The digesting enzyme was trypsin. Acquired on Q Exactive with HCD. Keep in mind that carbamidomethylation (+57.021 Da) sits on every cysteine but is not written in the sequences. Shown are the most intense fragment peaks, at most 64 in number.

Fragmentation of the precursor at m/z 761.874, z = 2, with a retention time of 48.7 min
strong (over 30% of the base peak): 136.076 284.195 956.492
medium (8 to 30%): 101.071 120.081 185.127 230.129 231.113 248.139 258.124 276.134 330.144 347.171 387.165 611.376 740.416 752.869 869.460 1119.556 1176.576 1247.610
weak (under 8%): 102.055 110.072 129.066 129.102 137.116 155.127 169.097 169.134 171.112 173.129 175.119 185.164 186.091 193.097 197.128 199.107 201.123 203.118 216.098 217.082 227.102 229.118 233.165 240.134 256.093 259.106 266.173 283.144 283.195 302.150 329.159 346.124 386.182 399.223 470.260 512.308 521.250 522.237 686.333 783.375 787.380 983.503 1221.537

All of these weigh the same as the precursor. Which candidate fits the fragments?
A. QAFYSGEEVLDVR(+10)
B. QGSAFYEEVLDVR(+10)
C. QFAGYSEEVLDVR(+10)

C. b and y ion matches: 9 for A, 7 for B and 13 for C.

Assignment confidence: confident
Peak assignments: {"185.127": "y1", "284.195": "y2", "399.223": "y3", "512.308": "y4", "611.376": "y5", "740.416": "y6", "869.460": "y7", "956.492": "y8", "1119.556": "y9", "1176.576": "y10", "1247.610": "y11", "276.134": "b2", "347.171": "b3", "258.124": "b2-H2O", "259.106": "b2-NH3", "329.159": "b3-H2O", "330.144": "b3-NH3", "386.182": "b4-H2O", "387.165": "b4-NH3", "1221.537": "b11-H2O", "101.071": "a1", "248.139": "a2", "752.869": "precursor-H2O++", "129.066": "internal AG", "201.123": "internal EV-CO", "217.082": "internal SE", "229.118": "internal EV", "346.124": "internal SEE", "102.055": "imm(E)", "120.081": "imm(F)", "136.076": "imm(Y)"}